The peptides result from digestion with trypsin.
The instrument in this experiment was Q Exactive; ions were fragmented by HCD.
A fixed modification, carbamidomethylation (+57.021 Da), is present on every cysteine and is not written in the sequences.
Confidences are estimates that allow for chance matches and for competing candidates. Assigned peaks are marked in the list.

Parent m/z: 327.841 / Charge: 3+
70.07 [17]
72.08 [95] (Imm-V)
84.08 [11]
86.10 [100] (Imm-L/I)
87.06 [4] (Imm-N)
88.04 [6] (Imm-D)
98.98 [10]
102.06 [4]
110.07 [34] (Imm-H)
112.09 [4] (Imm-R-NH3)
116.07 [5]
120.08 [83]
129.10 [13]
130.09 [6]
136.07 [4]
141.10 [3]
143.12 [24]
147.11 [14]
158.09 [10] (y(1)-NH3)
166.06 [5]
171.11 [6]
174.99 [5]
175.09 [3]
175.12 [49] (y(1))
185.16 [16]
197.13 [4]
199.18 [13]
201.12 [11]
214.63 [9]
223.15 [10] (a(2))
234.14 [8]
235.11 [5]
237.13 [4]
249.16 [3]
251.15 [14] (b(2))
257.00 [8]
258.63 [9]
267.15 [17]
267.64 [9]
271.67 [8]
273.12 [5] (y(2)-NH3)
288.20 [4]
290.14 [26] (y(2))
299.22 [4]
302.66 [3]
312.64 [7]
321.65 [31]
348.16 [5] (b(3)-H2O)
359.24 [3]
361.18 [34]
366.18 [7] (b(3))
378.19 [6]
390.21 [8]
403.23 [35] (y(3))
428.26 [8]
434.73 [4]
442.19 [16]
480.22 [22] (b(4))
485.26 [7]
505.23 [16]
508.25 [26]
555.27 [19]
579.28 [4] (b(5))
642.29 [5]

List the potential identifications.
HIDNVLDR
Reliability: 99%

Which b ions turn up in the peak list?
b2, b3, b4 and b5.